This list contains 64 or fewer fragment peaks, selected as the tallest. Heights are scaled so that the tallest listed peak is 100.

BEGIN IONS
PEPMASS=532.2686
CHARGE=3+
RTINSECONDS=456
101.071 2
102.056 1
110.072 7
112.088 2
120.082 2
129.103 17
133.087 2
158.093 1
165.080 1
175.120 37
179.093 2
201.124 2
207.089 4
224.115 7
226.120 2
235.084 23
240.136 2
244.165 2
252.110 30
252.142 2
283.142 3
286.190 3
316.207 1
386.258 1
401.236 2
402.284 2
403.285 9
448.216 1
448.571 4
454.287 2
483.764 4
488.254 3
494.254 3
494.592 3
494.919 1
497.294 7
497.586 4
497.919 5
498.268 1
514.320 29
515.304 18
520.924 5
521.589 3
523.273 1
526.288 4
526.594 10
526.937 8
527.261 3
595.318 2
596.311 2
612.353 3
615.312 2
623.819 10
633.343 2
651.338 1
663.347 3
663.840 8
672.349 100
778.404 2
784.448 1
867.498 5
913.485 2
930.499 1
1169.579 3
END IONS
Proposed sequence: NHPGQMETAANIRR (90%)
Modifications: none | Error: +2.9 ppm | Intensity explained: 62% | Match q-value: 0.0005 | Protein: Fumarase/histidase, N-terminal (DEACI_1139, A0A8S0XAZ0) | Order taken from the database: Q5-M6, T8-R13
Explained peaks: 672.349 is y12 2+ | 175.120 is y1 | 252.110 is b2 | 235.084 is b2-NH3 | 623.819 is y11 2+ | 526.594 is p-NH3 3+ | 663.840 is y12-NH3 2+ | 110.072 is immonium H | 224.115 is a2 | 448.571 is y12 3+ | 663.347 is y12-H2O 2+ | 283.142 is PGQ internal | 494.592 is y13 3+ iso1 | 494.254 is y13 3+ | 612.353 is y5-NH3 | 913.485 is y8-NH3 | 595.318 is y10 2+ | 112.088 is immonium R-NH3 | 101.071 is immonium Q | 401.236 is y7 2+ | 615.312 is y11-NH3 2+ | 930.499 is y8 | 158.093 is y1-NH3 | 784.448 is y7-NH3 | 102.056 is immonium E

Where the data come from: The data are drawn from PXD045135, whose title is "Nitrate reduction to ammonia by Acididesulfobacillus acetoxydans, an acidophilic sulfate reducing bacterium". Species of origin: Acididesulfobacillus acetoxydans. Sample conditions: strain: DSM 29876; material: cells; medium: anoxic basal medium with glycerol and yeast extract; time: mid-exponential phase; treatment: sulfate as electron acceptor (20 mM sulfate). Digestion of the proteins employed trypsin. MS2 spectra: HCD, acquired on Orbitrap Exploris 480.